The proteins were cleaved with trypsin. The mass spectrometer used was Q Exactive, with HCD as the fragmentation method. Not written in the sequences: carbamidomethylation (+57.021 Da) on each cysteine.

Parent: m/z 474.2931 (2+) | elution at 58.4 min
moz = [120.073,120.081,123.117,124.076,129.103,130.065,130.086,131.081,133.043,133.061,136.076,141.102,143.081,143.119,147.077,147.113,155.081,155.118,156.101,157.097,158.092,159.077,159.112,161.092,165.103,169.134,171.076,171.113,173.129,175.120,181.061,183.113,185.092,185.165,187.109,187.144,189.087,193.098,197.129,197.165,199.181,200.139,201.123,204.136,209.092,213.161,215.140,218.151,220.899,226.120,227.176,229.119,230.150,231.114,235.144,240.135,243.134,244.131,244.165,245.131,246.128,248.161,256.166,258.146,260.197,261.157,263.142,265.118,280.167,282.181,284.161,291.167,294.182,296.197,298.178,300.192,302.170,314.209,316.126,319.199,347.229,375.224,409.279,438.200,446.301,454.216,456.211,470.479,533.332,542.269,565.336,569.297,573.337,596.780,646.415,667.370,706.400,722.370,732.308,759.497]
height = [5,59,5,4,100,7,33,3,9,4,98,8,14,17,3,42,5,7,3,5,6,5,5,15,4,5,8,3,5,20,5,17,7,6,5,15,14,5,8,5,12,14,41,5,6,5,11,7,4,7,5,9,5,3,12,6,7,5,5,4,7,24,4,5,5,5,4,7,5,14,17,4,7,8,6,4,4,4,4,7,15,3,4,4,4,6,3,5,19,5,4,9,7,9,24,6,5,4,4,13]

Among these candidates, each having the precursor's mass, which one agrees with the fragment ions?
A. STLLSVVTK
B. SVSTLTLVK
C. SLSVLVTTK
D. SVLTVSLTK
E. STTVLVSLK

Answer: A, STLLSVVTK. Matching b and y ions: 9 for A, 2 for B, 3 for C, 4 for D and 6 for E.

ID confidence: 0.99
Peak identities:
mz,ion
129.103,y1-H2O
130.086,y1-NH3
147.113,y1
161.092,a2
171.076,b2-H2O
189.087,b2
215.140,y4-NH3(2+)
230.150,y2-H2O
248.161,y2
282.181,LSV-H2O internal
284.161,b3-H2O
296.197,LLS-H2O internal
300.192,LSV internal
302.170,b3
314.209,LLS internal
347.229,y3
446.301,y4
533.332,y5
646.415,y6
759.497,y7